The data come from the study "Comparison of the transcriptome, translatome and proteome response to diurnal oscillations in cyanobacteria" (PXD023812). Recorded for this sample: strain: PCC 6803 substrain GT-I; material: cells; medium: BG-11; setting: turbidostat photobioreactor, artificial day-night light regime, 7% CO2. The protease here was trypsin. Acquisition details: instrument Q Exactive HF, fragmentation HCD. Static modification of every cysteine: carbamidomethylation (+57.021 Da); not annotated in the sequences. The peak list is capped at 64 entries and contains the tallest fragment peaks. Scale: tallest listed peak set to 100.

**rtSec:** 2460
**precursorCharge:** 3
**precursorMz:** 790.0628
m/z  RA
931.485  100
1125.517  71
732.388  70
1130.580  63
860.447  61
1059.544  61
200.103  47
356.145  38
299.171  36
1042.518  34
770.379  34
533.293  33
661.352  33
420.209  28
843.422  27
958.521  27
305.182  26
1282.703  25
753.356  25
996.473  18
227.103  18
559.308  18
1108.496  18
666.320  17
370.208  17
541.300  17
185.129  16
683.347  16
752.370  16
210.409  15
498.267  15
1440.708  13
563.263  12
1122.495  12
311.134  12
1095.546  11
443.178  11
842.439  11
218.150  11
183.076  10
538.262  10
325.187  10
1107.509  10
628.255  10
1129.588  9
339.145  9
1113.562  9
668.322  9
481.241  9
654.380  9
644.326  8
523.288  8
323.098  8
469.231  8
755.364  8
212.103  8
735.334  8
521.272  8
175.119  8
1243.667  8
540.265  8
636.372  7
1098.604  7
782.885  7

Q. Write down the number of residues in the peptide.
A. Residue count: 24.

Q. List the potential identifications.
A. LANAQGGASPEEIAQAQAQLDSAK (0.99)

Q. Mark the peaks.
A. b2 = 185.129, AQ internal = 200.103, y2 = 218.150, PE internal = 227.103, b3 = 299.171, y3 = 305.182, PEE internal = 356.145, b4 = 370.208, y4 = 420.209, SPEE internal = 443.178, PEEI internal = 469.231, b5-17 = 481.241, b5 = 498.267, y10-18^2 = 521.272, y5 = 533.293, b6-17 = 538.262, PEEIA internal = 540.265, y6-17 = 644.326, y6 = 661.352, b8-17 = 666.320, PEEIAQ internal = 668.322, b8 = 683.347, y7 = 732.388, b9-18 = 752.370, b9-17 = 753.356, b9 = 770.379, y8-18 = 842.439, y16^2 = 843.422, y8 = 860.447, y9 = 931.485, b11 = 996.473, y10-17 = 1042.518, y10 = 1059.544, b12-18 = 1107.509, b12-17 = 1108.496, y11-17 = 1113.562, b12 = 1125.517, y11 = 1130.580, y12 = 1243.667

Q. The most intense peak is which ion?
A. The peak at m/z 931.485 is y9: the last 9 residues (AQAQLDSAK), charge 1+.